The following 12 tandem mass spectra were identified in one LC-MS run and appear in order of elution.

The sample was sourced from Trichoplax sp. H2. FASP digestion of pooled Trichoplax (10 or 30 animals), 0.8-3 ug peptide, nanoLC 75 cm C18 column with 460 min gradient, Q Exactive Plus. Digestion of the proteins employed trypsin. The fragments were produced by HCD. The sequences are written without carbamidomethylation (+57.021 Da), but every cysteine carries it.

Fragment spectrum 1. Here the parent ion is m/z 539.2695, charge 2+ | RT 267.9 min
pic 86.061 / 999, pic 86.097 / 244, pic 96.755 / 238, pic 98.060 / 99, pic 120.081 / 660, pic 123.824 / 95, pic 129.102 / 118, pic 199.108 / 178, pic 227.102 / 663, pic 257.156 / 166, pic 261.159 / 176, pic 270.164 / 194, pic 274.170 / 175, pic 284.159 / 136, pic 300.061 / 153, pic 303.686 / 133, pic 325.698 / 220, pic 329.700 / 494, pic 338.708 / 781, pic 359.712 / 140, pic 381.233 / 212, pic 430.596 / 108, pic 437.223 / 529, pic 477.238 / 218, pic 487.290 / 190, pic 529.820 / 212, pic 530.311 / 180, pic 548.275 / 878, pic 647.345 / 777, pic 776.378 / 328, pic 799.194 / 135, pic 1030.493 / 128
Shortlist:
- FGPEVATNSR (confidence 99%)
Ion assignments: 477.238 (y4) | 548.275 (y5) | 647.345 (y6) | 776.378 (y7) | 437.223 (y8^2) | 120.081 (immonium F)

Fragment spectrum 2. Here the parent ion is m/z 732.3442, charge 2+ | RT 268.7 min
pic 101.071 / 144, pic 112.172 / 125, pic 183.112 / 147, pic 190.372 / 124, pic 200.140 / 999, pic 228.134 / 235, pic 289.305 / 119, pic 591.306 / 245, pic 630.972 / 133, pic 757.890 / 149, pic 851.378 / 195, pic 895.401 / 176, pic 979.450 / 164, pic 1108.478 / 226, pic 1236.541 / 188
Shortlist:
- NLQEQMESGSNVK (confidence 90%)
Ion assignments: 591.306 (y6) | 851.378 (y8) | 979.450 (y9) | 1108.478 (y10) | 1236.541 (y11) | 228.134 (b2) | 200.140 (a2) | 101.071 (immonium Q)

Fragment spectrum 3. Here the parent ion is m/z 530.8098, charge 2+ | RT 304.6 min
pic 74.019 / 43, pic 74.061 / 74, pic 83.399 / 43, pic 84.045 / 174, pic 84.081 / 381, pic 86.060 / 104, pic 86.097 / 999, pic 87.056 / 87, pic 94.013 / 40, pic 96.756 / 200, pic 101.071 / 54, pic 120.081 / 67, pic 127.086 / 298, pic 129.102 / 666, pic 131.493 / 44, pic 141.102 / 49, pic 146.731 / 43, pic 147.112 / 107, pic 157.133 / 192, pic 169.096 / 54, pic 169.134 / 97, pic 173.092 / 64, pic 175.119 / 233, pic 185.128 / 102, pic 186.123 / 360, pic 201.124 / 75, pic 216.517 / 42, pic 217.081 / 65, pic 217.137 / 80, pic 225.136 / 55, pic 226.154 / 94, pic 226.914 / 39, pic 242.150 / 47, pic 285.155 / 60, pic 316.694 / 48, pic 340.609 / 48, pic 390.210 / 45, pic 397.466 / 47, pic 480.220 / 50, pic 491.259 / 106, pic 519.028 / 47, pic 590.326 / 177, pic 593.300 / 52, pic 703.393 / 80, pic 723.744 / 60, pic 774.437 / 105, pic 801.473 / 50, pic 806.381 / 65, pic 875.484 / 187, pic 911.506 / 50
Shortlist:
- GKTAIVTGSAR (confidence 99%)
Ion assignments: 175.119 (y1) | 390.210 (y4) | 491.259 (y5) | 590.326 (y6) | 774.437 (y8) | 875.484 (y9) | 186.123 (b2) | 169.096 (b2-17) | 74.061 (immonium T) | 84.081 (immonium K-17) | 86.097 (immonium L/I)

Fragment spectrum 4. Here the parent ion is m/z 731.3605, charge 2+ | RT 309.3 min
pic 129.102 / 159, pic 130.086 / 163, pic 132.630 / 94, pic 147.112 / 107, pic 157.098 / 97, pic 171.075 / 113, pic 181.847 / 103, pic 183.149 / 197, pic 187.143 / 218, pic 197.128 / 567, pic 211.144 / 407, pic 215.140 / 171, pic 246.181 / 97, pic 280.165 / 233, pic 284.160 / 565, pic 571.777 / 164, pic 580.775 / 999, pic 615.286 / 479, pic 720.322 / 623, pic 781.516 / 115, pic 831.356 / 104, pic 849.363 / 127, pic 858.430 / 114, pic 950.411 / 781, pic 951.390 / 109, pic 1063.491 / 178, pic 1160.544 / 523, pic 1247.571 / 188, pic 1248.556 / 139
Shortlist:
- ITSPLTEPESMEK (confidence 99%)
Ion assignments: 147.112 (y1) | 720.322 (y6) | 849.363 (y7) | 950.411 (y8) | 1063.491 (y9) | 1160.544 (y10) | 580.775 (y10^2) | 1247.571 (y11) | 215.140 (b2) | 129.102 (y1-18) | 130.086 (y1-17) | 831.356 (y7-18) | 571.777 (y10-18^2) | 615.286 (y11-18^2) | 197.128 (b2-18) | 284.160 (b3-18) | 187.143 (a2) | 183.149 (int(PL-28)) | 211.144 (int(PL))

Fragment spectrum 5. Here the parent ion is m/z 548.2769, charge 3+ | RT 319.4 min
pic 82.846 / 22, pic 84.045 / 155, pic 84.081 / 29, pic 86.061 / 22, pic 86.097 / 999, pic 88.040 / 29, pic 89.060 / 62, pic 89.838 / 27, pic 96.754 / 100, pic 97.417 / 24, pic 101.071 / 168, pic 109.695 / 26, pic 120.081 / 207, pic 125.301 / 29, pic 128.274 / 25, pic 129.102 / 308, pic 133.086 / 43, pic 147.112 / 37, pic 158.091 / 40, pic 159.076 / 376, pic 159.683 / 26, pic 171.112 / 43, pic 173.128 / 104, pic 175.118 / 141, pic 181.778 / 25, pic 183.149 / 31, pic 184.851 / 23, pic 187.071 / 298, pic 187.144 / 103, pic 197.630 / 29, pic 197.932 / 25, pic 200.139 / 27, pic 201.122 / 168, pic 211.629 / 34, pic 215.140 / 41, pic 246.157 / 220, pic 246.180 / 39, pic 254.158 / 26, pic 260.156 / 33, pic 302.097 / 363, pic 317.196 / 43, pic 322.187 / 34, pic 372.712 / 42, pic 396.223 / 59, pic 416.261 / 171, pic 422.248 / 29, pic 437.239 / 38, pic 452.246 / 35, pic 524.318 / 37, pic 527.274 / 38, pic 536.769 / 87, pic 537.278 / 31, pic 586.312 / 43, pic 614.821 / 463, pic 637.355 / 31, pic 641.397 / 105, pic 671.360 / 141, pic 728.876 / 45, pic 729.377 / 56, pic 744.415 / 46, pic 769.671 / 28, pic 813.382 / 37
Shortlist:
- DADIGVAEANRDAGIR (confidence 90%)
Ion assignments: 175.118 (y1) | 416.261 (y4) | 586.312 (y11^2) | 614.821 (y12^2) | 671.360 (y13^2) | 728.876 (y14^2) | 187.071 (b2) | 302.097 (b3) | 158.091 (y1-17) | 88.040 (a1) | 159.076 (a2) | 171.112 (int(IG)) | 84.045 (immonium E-18) | 86.097 (immonium L/I) | 729.377 (y14^2 iso1)

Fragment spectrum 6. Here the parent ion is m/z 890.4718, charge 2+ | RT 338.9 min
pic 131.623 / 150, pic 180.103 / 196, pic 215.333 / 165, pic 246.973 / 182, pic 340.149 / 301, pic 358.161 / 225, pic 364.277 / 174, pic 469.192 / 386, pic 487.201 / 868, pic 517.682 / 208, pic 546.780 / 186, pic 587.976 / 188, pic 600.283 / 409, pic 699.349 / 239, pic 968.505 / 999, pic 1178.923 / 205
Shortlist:
- (ac)-VDTEIVLPAAEPQEVK (confidence 90%)
Ion assignments: 968.505 (y9) | 358.161 (b3) | 487.201 (b4) | 600.283 (b5) | 699.349 (b6) | 340.149 (b3-18) | 469.192 (b4-18)

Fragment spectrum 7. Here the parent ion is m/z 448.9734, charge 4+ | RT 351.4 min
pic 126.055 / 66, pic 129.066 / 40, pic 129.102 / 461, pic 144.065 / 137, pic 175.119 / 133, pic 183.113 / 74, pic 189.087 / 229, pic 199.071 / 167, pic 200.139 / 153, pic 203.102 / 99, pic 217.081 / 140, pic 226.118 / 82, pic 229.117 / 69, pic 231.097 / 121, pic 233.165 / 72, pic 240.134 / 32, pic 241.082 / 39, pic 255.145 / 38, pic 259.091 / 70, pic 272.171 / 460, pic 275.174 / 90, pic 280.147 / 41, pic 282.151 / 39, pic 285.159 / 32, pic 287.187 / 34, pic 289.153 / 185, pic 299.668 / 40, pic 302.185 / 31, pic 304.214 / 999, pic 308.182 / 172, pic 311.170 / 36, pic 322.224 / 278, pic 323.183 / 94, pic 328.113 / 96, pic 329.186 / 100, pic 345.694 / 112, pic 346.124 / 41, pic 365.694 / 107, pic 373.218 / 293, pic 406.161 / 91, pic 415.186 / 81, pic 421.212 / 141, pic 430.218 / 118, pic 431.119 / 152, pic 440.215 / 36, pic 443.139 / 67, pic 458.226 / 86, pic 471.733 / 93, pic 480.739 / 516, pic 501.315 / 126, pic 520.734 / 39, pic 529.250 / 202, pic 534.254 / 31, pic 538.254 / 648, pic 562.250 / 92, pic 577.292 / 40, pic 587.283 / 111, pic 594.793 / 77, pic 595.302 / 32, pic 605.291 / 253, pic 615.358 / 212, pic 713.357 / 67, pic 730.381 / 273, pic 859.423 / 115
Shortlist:
- AKEEFLDTEDNKTPR (confidence 99%)
Ion assignments: 175.119 (y1) | 272.171 (y2) | 373.218 (y3) | 501.315 (y4) | 615.358 (y5) | 308.182 (y5^2) | 730.381 (y6) | 365.694 (y6^2) | 859.423 (y7) | 430.218 (y7^2) | 480.739 (y8^2) | 538.254 (y9^2) | 594.793 (y10^2) | 200.139 (b2) | 329.186 (b3) | 458.226 (b4) | 605.291 (b5) | 255.145 (y2-17) | 299.668 (y5-17^2) | 713.357 (y6-17) | 421.212 (y7-18^2) | 471.733 (y8-18^2) | 529.250 (y9-18^2) | 183.113 (b2-17) | 311.170 (b3-18) | 440.215 (b4-18) | 587.283 (b5-18) | 189.087 (int(DT-28)) | 199.071 (int(DT-18)) | 203.102 (int(TE-28)) | 217.081 (int(DT)) | 229.117 (int(LD)) | 231.097 (int(TE)) | 241.082 (int(EE-18)) | 259.091 (int(EE)) | 328.113 (int(DTE-18)) | 346.124 (int(DTE)) | 406.161 (int(EEF)) | 534.254 (int(KEEF))

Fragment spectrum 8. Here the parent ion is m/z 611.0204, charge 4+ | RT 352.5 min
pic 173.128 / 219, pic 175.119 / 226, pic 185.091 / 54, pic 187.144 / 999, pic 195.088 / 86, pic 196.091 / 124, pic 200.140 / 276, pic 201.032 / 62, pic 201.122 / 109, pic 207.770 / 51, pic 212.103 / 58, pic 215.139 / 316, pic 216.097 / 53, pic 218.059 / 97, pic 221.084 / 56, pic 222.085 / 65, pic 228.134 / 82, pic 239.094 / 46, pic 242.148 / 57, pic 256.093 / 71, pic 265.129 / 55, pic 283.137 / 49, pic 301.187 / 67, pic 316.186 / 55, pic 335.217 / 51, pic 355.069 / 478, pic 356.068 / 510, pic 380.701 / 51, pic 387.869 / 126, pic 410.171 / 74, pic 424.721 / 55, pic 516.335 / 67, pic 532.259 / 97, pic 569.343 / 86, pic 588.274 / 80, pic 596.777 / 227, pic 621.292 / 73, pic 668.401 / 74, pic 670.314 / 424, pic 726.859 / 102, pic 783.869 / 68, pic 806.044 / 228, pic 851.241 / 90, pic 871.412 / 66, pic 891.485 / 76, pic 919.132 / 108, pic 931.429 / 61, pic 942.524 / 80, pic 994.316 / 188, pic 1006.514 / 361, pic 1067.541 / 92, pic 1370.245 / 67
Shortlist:
- GCEESPNTNLFETDTDDGRKR (confidence 90%)
Ion assignments: 175.119 (y1) | 516.335 (y4) | 316.186 (y5^2) | 532.259 (y9^2) | 596.777 (y10^2) | 670.314 (y11^2) | 726.859 (y12^2) | 218.059 (b2) | 931.429 (y16-17^2)

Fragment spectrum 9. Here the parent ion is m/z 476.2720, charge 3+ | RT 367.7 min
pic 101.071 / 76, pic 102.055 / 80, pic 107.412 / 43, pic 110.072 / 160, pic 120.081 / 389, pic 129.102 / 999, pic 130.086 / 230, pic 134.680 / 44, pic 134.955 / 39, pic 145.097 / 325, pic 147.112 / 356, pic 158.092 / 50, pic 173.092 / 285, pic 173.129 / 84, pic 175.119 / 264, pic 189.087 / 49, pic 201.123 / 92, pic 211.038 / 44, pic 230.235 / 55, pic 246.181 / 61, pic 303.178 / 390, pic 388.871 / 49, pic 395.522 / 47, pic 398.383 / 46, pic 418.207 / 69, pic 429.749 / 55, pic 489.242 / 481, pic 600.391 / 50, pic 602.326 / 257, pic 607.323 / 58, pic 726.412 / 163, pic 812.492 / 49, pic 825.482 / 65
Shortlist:
- KLGLEANVIADAGR (confidence 90%)
Ion assignments: 175.119 (y1) | 303.178 (y3) | 418.207 (y4) | 489.242 (y5) | 602.326 (y6) | 726.412 (b7) | 825.482 (b8) | 158.092 (y1-17) | 102.055 (immonium E)

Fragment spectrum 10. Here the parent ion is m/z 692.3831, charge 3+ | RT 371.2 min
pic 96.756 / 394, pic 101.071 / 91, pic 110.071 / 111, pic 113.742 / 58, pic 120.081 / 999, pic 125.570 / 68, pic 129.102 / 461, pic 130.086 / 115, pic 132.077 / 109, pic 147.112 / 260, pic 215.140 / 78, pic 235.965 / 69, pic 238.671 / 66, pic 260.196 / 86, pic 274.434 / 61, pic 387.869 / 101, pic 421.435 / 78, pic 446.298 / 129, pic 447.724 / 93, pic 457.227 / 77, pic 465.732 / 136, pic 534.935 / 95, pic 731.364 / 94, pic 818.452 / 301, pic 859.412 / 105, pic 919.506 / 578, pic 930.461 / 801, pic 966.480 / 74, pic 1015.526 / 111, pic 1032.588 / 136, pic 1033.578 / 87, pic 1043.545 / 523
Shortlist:
- STTVRADQAILTGESVSVLK (confidence 90%)
Ion assignments: 147.112 (y1) | 260.196 (y2) | 446.298 (y4) | 818.452 (y8) | 919.506 (y9) | 1032.588 (y10) | 731.364 (b7) | 930.461 (b9) | 465.732 (b9^2) | 1043.545 (b10) | 129.102 (y1-18) | 130.086 (y1-17) | 215.140 (y4-17^2) | 101.071 (immonium Q)

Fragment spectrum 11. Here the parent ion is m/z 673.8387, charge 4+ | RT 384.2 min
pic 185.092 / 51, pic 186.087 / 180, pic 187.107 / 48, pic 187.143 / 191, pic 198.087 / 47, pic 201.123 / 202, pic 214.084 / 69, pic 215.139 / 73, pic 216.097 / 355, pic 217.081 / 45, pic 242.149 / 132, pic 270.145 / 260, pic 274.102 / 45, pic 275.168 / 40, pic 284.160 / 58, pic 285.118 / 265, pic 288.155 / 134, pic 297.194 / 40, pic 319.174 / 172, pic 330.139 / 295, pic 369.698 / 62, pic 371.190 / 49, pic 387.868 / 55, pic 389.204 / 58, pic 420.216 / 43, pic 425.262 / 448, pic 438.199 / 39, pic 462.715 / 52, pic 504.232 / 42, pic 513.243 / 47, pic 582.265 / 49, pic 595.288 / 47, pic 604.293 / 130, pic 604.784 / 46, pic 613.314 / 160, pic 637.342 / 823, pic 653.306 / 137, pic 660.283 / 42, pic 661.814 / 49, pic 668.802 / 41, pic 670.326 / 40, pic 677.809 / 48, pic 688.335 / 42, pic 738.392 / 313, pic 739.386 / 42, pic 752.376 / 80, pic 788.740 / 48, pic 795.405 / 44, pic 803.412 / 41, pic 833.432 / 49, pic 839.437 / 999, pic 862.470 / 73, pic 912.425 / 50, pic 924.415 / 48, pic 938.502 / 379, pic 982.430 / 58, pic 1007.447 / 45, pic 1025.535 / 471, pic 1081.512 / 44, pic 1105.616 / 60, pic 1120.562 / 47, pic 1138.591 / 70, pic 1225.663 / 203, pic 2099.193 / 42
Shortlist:
- SGANPAFHEAVGDTISLSVTTPDHLR (confidence 90%)
Ion assignments: 425.262 (y3) | 637.342 (y5) | 319.174 (y5^2) | 738.392 (y6) | 369.698 (y6^2) | 839.437 (y7) | 420.216 (y7^2) | 938.502 (y8) | 1025.535 (y9) | 1225.663 (y11) | 216.097 (b3) | 330.139 (b4) | 982.430 (b10) | 1081.512 (b11) | 677.809 (b14^2) | 198.087 (b3-18) | 668.802 (b14-18^2) | 186.087 (int(AN)) | 187.107 (int(SV)) | 187.143 (int(TI-28)) | 201.123 (int(IS)) | 215.139 (int(TI)) | 217.081 (int(DT)) | 270.145 (int(SLS-18)) | 274.102 (int(GDT)) | 288.155 (int(SLS)) | 389.204 (int(SVTT)) | 582.265 (int(PAFHE)) | 653.306 (int(PAFHEA))

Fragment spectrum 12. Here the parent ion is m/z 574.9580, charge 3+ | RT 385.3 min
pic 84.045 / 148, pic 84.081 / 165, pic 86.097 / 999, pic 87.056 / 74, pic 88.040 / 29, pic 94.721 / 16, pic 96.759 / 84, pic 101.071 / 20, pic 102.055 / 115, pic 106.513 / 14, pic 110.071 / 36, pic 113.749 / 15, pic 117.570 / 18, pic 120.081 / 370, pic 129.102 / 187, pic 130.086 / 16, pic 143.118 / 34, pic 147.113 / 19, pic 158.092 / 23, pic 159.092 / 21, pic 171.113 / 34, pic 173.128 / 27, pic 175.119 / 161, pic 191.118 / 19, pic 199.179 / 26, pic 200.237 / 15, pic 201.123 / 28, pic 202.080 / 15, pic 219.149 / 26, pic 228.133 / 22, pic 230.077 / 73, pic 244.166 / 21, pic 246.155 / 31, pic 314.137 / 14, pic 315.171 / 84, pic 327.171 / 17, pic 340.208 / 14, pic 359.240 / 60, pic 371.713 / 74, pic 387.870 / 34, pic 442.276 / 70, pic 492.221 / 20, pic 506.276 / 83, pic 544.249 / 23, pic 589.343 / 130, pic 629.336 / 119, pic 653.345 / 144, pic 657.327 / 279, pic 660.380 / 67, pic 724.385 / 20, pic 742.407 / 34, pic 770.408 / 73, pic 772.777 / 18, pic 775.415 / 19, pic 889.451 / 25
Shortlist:
- SGDRAGLINDAFM(ox)LAR (confidence 99%)
Ion assignments: 175.119 (y1) | 246.155 (y2) | 359.240 (y3) | 506.276 (y4) | 653.345 (y5) | 327.171 (y5^2) | 724.385 (y6) | 544.249 (b6) | 657.327 (b7) | 770.408 (b8) | 158.092 (y1-17) | 442.276 (y4-64) | 589.343 (y5-64) | 660.380 (y6-64) | 775.415 (y7-64) | 889.451 (y8-64) | 629.336 (a7) | 143.118 (int(GL-28)) | 171.113 (int(GL)) | 228.133 (int(IN)) | 230.077 (int(ND)) | 86.097 (immonium L/I) | 87.056 (immonium N) | 88.040 (immonium D) | 120.081 (immonium F)